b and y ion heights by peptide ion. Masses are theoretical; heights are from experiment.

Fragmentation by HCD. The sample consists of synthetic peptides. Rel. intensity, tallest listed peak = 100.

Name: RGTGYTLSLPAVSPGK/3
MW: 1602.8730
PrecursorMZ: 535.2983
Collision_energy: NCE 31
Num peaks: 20
147.113 7 y1+
204.134 3 y2+
301.187 30 y3+
318.659 4 b6++
328.192 48 y7++
372.199 2 b4+
384.734 2 y8++
388.219 18 y4+
418.717 6 b8++
487.287 11 y5+
535.262 24 b5+
558.325 12 y6+
636.310 33 b6+
652.354 1 b13++
655.377 100 y7+
749.394 11 b7+
768.461 5 y8+
836.426 30 b8+
855.493 8 y9+
949.510 17 b9+

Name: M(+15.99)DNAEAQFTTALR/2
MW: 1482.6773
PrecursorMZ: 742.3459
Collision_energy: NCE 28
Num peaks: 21
175.119 17 y1+
263.070 50 b2+
288.203 12 y2+
359.240 16 y3+
377.113 41 b3+
448.150 52 b4+
460.288 24 y4+
561.336 41 y5+
577.192 23 b5+
611.315 1 y11++
648.229 10 b6+
708.404 63 y6+
776.288 5 b7+
836.462 59 y7+
907.500 100 y8+
923.356 4 b8+
1024.404 2 b9+
1036.542 66 y9+
1107.579 40 y10+
1221.622 20 y11+
1336.649 6 y12+

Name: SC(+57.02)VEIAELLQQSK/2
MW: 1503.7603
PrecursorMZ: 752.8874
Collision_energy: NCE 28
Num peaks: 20
147.113 4 y1+
234.145 10 y2+
248.070 65 b2+
347.138 33 b3+
362.203 16 y3+
476.181 48 b4+
490.262 26 y4+
589.265 14 b5+
603.346 29 y5+
660.302 7 b6+
716.430 24 y6+
789.345 8 b7+
845.473 40 y7+
902.429 11 b8+
916.510 100 y8+
1015.513 5 b9+
1029.594 51 y9+
1143.571 1 b10+
1158.636 63 y10+
1257.705 40 y11+